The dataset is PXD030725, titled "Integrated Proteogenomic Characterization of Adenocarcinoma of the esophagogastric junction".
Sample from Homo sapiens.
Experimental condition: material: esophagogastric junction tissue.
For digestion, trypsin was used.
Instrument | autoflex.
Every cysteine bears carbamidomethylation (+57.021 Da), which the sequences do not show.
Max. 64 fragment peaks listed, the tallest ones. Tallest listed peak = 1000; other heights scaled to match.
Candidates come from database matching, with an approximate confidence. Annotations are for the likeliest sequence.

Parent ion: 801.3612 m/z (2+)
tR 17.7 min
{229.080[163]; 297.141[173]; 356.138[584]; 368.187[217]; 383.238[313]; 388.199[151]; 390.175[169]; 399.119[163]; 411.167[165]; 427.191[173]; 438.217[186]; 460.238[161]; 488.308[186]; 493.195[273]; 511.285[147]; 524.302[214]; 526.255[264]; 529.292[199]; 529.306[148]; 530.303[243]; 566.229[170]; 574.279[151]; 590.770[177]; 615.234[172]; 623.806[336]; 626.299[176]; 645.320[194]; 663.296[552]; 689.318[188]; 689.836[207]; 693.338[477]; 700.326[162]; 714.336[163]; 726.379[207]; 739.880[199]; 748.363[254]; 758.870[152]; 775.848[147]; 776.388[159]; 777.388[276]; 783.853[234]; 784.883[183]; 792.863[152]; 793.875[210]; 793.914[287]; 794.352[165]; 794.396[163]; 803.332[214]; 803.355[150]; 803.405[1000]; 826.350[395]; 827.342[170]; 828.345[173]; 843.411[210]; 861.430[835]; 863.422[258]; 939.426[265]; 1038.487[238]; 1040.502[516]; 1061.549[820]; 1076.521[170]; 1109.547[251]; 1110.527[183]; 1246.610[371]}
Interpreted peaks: y7 at 826.350, y8 +I at 939.426, y9 +V at 1038.487, y10 +A at 1109.547, y11 +H at 1246.610, y11 2+ at 623.806, y12 2+ +M at 689.318, b3 +SHM at 356.138, b4 +H at 493.195, b6 +AV at 663.296, b7 +I at 776.388, b8 +S at 863.422, parent-NH3 2+ at 792.863
Sequence: SHMHAVISTATCMR
Assignment confidence: 0.99
Mods: only the fixed ones; Precursor mass error: -12.1 ppm; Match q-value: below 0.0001; From protein: Nicastrin (NCSTN, Q92542); Position in protein: 219-232; Observed mass: 1600.708 Da; Peptide ends: one end was not made by the enzyme; Stretches of unproven order: S1-H2, T9-R14